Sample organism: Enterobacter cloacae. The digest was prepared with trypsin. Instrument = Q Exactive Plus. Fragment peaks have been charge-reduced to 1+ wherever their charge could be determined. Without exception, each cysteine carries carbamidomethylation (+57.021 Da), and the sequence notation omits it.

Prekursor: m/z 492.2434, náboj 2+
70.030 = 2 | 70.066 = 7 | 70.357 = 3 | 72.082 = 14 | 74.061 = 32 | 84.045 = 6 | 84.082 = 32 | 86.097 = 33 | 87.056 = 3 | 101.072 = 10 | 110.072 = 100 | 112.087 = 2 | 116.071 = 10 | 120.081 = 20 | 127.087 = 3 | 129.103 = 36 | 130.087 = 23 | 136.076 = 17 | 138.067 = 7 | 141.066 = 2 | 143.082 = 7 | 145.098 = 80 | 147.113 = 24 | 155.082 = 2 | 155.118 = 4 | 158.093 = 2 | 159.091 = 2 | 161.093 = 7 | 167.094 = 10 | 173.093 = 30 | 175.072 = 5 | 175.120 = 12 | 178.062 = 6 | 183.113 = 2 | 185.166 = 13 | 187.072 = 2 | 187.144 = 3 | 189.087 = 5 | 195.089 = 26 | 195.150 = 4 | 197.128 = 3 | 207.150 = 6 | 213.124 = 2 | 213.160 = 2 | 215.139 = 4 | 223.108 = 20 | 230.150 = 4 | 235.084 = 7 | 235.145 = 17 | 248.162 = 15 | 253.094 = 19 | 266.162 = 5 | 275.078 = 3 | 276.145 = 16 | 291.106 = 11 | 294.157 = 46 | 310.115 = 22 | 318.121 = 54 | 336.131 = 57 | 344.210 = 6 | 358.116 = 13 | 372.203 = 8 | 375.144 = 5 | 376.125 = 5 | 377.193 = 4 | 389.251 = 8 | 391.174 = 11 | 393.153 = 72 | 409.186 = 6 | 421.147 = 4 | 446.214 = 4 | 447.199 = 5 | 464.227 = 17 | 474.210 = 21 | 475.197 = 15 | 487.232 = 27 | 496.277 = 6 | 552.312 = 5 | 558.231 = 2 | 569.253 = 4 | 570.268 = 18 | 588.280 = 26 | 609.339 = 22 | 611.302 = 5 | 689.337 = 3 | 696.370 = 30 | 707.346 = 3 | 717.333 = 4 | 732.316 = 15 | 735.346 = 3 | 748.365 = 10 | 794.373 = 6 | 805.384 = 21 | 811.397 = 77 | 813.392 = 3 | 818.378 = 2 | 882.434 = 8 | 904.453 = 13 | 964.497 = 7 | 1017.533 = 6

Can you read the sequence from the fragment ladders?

In neutral form, the 2+ precursor at m/z 492.2434 has a mass of 982.472 Da.

From the C-terminus, the y series, with water plus one proton (19.018) as its origin:
y1 175.120: +156.102 = R
y3 389.251: +214.131 = possibly L/I + T
y4 552.312: +163.061 = Y
y5 609.339: +57.027 = G
y6 696.370: +87.031 = S
y7 811.397: +115.027 = a mass that would fit D
y8 882.434: +71.037 = A
MH+ minus the last y ion: 101.05 = T

These singly charged ions give only part of the sequence: TA{115.027}SGY{214.131}R.

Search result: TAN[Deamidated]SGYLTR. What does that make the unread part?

Gap 115.027 -> N[Deamidated] (115.027)
Gap 214.131 -> LT (214.132)
Its calculated mass is 982.472 Da, and the precursor gives 982.472.

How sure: 99%
Ions assigned:
- 175.120: y1
- 389.251: y3
- 552.312: y4
- 609.339: y5
- 696.370: y6
- 811.397: y7
- 882.434: y8
- 173.093: b2
- 158.093: y1-NH3
- 794.373: y7-NH3
- 155.082: b2-H2O
- 74.061: a1
- 145.098: a2
- 86.097: imm L/I
- 112.087: imm R-NH3
- 136.076: imm Y